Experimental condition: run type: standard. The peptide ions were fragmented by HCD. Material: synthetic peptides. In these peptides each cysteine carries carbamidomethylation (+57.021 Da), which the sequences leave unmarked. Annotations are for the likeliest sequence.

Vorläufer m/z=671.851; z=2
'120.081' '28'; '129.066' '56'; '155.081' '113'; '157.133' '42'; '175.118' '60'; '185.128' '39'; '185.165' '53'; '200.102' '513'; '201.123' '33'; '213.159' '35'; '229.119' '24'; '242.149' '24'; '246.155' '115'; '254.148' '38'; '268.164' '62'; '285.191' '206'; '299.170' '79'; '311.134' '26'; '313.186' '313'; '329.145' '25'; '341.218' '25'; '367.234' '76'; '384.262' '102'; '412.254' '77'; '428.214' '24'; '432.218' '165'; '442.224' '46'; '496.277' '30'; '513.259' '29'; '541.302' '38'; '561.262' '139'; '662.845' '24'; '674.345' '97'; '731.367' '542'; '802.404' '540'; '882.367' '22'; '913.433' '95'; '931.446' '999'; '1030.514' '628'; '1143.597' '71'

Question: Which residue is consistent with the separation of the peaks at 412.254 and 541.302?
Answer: Taking the difference yields 129.048, in agreement with glutamate (E), residue mass 129.043.

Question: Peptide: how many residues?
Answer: The peptide has 14 residues.

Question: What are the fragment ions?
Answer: b2 129.066; AL-CO internal 157.133; y1 175.118; AL internal 185.128; LV-CO internal 185.165; b3 200.102; VE-CO internal 201.123; LV internal 213.159; VE internal 229.119; AGL internal 242.149; y2 246.155; a4 285.191; b4 313.186; a5 384.262; b5 412.254; y4 432.218; b6 541.302; y5 561.262; parent-H2O^2+ 662.845; y6 674.345; y7 731.367; y8 802.404; y9-H2O 913.433; y9 931.446; y10 1030.514; y11 1143.597

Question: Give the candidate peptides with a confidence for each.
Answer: GAALVEAGLEGEAR (confidence 99%)

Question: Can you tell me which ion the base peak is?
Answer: You are looking at y9 at m/z 931.446, which corresponds to the last 9 residues (EAGLEGEAR), charge 1+.

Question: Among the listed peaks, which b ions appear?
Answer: b2, b3, b4, b5 and b6.